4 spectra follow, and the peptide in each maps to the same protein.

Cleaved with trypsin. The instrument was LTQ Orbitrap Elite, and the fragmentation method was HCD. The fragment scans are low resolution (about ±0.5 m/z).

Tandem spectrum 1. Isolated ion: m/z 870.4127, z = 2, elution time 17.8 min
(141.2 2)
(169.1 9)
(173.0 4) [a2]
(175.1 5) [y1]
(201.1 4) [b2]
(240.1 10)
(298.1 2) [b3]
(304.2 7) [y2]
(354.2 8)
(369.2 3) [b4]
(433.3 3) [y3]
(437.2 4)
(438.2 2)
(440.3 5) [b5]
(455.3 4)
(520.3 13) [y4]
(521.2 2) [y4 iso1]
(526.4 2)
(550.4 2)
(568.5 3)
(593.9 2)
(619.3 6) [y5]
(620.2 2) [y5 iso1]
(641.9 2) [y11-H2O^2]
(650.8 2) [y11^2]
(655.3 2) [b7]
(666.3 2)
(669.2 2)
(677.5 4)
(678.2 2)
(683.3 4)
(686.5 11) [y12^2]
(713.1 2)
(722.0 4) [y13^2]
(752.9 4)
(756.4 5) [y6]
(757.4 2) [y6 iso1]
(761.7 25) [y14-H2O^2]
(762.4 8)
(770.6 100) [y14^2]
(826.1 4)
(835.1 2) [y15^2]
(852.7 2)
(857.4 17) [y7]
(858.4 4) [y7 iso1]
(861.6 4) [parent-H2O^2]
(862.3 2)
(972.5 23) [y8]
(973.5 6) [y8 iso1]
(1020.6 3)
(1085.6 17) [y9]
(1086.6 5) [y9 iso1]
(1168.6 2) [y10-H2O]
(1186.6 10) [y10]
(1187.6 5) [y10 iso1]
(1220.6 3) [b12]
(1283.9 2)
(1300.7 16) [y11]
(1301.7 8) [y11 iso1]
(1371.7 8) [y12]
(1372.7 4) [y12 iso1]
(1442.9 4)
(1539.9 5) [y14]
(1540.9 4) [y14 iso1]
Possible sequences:
- AEPAANTIDTHVSEER, 99%

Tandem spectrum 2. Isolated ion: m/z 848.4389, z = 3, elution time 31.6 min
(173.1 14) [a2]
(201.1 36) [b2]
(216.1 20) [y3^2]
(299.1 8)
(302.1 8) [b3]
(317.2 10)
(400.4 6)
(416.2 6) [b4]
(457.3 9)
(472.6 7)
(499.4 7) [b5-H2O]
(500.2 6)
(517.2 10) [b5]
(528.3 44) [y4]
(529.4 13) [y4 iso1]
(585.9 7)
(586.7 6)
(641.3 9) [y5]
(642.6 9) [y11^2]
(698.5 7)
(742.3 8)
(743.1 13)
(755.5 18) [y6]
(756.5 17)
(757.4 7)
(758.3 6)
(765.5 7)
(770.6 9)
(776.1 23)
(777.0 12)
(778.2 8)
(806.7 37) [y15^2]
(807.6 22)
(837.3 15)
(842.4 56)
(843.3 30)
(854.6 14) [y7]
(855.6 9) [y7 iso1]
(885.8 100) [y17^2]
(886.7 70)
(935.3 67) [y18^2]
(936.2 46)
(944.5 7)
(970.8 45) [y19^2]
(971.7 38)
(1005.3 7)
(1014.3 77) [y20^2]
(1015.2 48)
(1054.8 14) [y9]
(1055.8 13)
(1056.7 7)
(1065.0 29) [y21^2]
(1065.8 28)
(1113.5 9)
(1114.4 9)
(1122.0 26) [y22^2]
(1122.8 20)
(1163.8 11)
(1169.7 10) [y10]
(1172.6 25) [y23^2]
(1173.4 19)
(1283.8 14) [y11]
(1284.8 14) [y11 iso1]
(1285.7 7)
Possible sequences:
- AETNTSAVSAGATVNDSIVNLPQRK, 99%

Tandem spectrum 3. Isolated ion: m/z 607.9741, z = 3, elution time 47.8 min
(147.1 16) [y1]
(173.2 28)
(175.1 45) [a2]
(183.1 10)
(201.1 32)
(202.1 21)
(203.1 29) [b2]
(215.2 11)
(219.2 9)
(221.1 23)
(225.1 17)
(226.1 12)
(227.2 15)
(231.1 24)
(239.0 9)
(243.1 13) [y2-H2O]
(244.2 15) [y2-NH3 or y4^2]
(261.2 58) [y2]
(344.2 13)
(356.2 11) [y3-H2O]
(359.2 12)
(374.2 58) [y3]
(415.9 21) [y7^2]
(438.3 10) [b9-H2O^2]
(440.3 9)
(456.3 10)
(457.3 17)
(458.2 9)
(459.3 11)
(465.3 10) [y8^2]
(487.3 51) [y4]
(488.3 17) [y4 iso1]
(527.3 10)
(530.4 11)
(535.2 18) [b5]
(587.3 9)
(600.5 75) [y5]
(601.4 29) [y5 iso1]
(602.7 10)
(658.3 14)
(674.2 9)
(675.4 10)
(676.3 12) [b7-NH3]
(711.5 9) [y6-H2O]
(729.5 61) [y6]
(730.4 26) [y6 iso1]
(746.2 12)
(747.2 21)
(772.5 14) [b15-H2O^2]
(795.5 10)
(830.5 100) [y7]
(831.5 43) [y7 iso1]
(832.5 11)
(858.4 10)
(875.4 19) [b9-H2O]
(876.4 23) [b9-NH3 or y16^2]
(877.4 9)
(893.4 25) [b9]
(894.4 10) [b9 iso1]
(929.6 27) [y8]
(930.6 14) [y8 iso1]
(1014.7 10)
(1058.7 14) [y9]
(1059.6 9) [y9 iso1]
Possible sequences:
- AMSNMGTAEVTEILINK, 99%

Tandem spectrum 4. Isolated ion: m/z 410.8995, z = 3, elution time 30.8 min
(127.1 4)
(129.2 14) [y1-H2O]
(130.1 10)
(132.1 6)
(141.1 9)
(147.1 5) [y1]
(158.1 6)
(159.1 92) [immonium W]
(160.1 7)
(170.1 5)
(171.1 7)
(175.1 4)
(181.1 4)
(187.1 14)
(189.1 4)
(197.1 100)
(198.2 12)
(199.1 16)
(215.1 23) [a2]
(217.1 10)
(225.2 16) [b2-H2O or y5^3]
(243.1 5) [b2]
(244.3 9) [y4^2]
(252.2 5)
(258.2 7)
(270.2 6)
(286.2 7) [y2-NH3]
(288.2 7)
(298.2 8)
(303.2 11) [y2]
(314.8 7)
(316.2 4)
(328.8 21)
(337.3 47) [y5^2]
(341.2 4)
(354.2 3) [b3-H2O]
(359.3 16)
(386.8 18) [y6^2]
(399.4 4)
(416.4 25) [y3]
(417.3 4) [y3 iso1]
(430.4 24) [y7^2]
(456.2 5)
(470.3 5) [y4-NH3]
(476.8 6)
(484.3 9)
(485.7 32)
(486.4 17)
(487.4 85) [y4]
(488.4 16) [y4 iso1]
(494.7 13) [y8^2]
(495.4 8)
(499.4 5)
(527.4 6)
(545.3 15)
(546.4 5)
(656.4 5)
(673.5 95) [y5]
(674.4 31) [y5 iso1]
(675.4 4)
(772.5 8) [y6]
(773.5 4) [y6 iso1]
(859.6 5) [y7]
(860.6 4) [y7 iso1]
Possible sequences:
- ELESVWAIRK, 99%

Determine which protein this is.
Transcription termination factor Rho (rho, B8I1N0, Ruminiclostridium cellulolyticum).

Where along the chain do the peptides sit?
AEPAANTIDTHVSEER (62-77), AETNTSAVSAGATVNDSIVNLPQRK (181-205), ELESVWAIRK (638-647), AMSNMGTAEVTEILINK (648-664).

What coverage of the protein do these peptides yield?
A total of 68 of 690 residues (10%).